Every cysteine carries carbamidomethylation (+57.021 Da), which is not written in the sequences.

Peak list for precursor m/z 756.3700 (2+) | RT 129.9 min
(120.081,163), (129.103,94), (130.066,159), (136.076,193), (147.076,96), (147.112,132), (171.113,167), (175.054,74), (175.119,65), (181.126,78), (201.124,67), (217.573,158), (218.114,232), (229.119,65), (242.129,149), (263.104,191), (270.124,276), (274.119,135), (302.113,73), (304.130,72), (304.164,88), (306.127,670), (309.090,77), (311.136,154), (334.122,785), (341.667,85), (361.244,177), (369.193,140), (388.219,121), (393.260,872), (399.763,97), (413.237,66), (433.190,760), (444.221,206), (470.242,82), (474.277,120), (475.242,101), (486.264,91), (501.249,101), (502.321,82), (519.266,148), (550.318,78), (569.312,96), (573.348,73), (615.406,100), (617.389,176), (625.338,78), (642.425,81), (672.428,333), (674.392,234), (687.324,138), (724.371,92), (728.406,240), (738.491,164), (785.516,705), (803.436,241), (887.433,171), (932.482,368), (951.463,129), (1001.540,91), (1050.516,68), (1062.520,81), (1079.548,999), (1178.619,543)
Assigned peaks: y1 147.112, y4 474.277, y5 573.348, y6 674.392, y7 803.436, y8 932.482, y9 1079.548, y10 1178.619, b2 334.122, b3 433.190, y1-H2O 129.103, y9-NH3 1062.520, b2-CH4SO 270.124, b3-CH4SO 369.193, a2 306.127, parent-CH4SO++ 724.371, imm(F) 120.081
Best hit: M(+15.99)WVFEETVNGRK
Confidence: confident
Competing matches: nothing close
Calculated mass: 1510.7238 Da | Precursor error: +1.1 ppm | Matched intensity: 45% | Cleavages seen: 8 of 11 | Protein: Glycerol-3-phosphate dehydrogenase 1-like protein (GPD1L, Q8N335) | Neutral mass: 1510.725 Da | Order taken from the database: M1-W2, N9-R11

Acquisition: organism=Homo sapiens. Experimental condition: strain: HEK293T; material: cells; method: Q Exactive, data-dependent MS/MS. Proteins were digested with trypsin. These are HCD spectra.